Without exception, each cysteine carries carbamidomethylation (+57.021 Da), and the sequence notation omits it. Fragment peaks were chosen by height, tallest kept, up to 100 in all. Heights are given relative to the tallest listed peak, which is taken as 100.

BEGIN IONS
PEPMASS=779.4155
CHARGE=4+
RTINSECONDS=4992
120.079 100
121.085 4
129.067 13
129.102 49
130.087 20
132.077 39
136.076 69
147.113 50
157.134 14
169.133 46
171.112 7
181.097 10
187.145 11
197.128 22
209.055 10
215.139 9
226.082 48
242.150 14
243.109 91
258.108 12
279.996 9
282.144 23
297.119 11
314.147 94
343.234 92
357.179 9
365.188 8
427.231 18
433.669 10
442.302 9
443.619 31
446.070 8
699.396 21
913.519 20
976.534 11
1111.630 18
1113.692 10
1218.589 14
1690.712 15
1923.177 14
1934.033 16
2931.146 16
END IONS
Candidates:
#1 NQALVFMDTYIFGKDFLPTTIQEVPVK	good, 90%
Molecular formula: C146H224N32O41S | Intensity explained: 73% | Protein: DUF3798 domain-containing protein (FUT82_04205, A0A0B7GZD5) | Protein positions: 379-405 | Stretches of unproven order: N1-Q2, V5-L17, P18-I21, Q22-E23, P25-V26
Matched peaks:
mz,ion
120.079,imm(F)
129.102,y1-18
130.087,y1-17
136.076,imm(Y)
147.113,y1
169.133,internal VP-28
187.145,internal TI-28
197.128,internal VP
215.139,internal TI
226.082,b2-17
242.150,internal IQ
243.109,b2
258.108,internal QE
297.119,b3-17
314.147,b3
343.234,y3
357.179,internal QEV
427.231,b4
442.302,y4
699.396,y6
1111.630,y10

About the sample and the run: Sample details: material: cell pellet. Enzyme used for proteolysis: trypsin. Instrument | Q Exactive.